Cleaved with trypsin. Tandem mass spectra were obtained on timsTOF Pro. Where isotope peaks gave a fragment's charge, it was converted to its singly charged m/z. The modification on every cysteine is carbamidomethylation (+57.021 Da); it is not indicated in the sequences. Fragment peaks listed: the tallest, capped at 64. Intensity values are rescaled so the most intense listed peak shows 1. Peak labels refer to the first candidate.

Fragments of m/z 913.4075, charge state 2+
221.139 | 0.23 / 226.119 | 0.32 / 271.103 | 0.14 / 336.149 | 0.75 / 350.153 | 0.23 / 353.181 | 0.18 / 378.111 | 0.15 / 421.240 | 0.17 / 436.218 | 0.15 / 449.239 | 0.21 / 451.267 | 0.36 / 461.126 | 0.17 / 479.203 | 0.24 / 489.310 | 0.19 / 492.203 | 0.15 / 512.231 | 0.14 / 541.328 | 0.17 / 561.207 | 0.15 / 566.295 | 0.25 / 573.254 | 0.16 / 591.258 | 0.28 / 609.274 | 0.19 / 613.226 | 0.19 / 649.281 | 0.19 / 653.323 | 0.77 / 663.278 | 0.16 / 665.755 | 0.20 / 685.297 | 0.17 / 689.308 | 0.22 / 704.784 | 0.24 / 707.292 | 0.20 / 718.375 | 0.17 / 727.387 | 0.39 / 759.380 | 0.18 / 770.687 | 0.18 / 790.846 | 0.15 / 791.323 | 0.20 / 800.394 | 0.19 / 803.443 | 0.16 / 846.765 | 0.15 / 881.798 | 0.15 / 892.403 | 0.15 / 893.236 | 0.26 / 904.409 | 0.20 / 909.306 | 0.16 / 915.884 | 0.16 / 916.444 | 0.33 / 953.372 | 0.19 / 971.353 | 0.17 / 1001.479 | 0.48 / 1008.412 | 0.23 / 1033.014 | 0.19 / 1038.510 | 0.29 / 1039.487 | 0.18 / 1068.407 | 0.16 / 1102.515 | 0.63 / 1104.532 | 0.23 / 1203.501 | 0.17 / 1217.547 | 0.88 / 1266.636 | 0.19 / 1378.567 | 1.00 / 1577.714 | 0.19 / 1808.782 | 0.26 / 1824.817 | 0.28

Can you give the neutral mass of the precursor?
Take the m/z, subtract 1.00728, multiply what remains by 2, and you get 1824.800 Da.

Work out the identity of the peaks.
y3 451.27, y4 566.30, y5 653.32, y6 800.39, y8 1001.48, y9 1102.52, y10 1217.55, y13 1577.71, b4 449.24, b5 609.27, b5-H2O 591.26, b9-H2O 1008.41, parent-H2O²⁺ 904.41

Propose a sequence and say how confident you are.
1. TFSICDTSNFSDYIR, probability 99%